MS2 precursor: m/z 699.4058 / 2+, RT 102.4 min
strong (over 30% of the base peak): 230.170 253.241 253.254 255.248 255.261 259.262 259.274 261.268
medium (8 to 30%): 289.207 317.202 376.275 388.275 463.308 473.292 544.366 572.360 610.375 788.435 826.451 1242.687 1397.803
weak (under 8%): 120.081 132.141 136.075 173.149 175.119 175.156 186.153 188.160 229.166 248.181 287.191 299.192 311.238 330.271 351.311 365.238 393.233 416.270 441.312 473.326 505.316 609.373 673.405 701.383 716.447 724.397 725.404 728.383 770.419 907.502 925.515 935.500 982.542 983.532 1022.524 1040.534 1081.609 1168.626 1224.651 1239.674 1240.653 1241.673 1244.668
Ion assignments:
m/z 376.275: y1+ +K(tmt)
m/z 463.308: y2+ +S
m/z 610.375: y3+ +F
m/z 725.404: y4+ +D
m/z 826.451: y5+ +T
m/z 925.515: y6+ +V
m/z 982.542: y7+ +G
m/z 1081.609: y8+ +V
m/z 317.202: b1+ +(tmt)-S
m/z 416.270: b2+ +V
m/z 473.292: b3+ +G
m/z 572.360: b4+ +V
m/z 673.405: b5+ +T
m/z 788.435: b6+ +D
m/z 935.500: b7+ +F
m/z 907.502: y6-H2O+
m/z 770.419: b6-H2O+
m/z 289.207: a1+
m/z 388.275: a2+
m/z 544.366: a4+
m/z 1397.803: prec+
m/z 120.081: Imm-F
m/z 230.170: whole tag
Likeliest peptide: (tmt)-SVGVTDFSK(tmt) (99%)
PTMs: a TMT 6/10/11-plex tag on the N-terminus and a TMT 6/10/11-plex tag on K9
Chemical formula: C57[13C]8H106N12[15N]2O19
Monoisotopic mass: 1396.7968 Da
Explained intensity: 32%
Organism: Mytilus galloprovincialis
Observed mass: 1396.797 Da

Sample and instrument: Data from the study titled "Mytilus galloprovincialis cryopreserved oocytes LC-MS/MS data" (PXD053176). The origin of the sample is Mytilus galloprovincialis. Recorded for this sample: material: oocytes; multiplexed conditions: seawater control, DMSO 1.5 M, ethylene glycol 1.5 M, each cryoprotectant with flash freezing or monitored slow freezing; fraction: 5. Digest: trypsin. Data acquired on LTQ Orbitrap Elite.